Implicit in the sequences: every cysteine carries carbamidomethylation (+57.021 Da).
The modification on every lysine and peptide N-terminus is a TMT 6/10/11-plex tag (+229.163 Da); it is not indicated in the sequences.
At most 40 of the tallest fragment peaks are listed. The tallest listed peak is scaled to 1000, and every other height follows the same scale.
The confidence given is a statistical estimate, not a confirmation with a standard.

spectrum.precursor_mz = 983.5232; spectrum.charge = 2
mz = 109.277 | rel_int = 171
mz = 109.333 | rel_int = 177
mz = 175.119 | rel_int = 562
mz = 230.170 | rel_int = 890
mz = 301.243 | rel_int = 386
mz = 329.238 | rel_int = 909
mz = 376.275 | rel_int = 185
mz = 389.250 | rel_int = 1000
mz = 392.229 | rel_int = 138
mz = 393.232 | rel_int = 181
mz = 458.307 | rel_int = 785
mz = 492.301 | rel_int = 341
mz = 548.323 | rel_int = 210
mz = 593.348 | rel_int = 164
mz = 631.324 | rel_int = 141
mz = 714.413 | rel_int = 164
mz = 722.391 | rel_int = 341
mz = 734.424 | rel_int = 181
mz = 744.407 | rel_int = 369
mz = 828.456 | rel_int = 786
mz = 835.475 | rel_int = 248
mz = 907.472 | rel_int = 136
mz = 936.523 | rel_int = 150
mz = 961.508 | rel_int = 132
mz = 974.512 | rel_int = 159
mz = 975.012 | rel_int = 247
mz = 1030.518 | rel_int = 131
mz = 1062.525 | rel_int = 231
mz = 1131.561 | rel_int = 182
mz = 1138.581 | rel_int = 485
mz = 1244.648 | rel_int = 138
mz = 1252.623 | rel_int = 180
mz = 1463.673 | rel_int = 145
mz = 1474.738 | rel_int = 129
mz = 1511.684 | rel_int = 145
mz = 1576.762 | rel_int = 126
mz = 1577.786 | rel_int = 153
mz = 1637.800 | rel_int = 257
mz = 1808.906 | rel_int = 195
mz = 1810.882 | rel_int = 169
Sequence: VYTELTSDNPIDLTR
ID confidence: 0.99
Molecular formula: C83[13C]4H141N20[15N]O30 | Mass error: +3.1 ppm | Neutral mass: 1965.032 Da | Order taken from the database: S7-D8, P10-D12, L13-T14
Marked peaks:
ion	m/z
y1	175.119
cleaved tag	230.170
a1	301.243
b1	329.238
y3	389.250
b2	492.301
b3	593.348
y6	714.413
b4	722.391
y7	828.456
b5	835.475
b6	936.523
precursor-H2O^2	974.512
precursor-NH3^2	975.012
y9	1030.518
y10	1131.561
b8	1138.581
y11	1244.648
b9	1252.623
y13	1474.738
b12	1577.786
y14	1637.800

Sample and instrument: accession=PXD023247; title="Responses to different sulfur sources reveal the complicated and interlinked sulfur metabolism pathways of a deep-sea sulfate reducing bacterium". organism=Oceanidesulfovibrio marinus. Recorded for this sample: run type: fraction series; strain: CS1; material: cells. The peptides come from proteins digested with trypsin. Measured on Q Exactive Plus (HCD).